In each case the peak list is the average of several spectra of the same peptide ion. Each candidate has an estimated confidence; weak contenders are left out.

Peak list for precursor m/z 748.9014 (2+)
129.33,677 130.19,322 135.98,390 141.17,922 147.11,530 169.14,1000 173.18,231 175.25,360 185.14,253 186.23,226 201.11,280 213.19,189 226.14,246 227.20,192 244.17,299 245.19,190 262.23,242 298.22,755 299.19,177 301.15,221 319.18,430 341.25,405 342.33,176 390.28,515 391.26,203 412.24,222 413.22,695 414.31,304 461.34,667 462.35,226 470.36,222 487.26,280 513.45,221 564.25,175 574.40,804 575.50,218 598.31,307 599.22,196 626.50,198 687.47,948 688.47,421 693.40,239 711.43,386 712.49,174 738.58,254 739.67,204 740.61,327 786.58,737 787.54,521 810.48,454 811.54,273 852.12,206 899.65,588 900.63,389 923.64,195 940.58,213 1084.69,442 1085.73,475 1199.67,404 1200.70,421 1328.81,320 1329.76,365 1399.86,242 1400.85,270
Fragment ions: 147.11 (y1), 262.23 (y2), 319.18 (y3), 390.28 (y4), 461.34 (y5), 574.40 (y6), 687.47 (y7), 786.58 (y8), 899.65 (y9), 1084.69 (y11), 1199.67 (y12), 1328.81 (y13), 1399.86 (y14), 169.14 (b2), 298.22 (b3), 413.22 (b4), 470.36 (b5), 598.31 (b6), 711.43 (b7), 810.48 (b8), 923.64 (b9), 244.17 (y2-H2O), 301.15 (y3-H2O), 693.40 (b7-H2O), 141.17 (a2), 462.35 (y5 M+1), 575.50 (y6 M+1), 688.47 (y7 M+1), 712.49 (b7 M+1), 811.54 (b8 M+1), 900.63 (y9 M+1)
Rank 1: PAEDGQLVILAAGDK
Reliability: near certain
Elemental formula: C65H109N17O23 | Explained intensity: 60% | Bond coverage: 14 of 14

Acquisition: Sample from Zea mays. MS2 fragmentation method: HCD. Fragment m/z values are accurate only to about 0.5.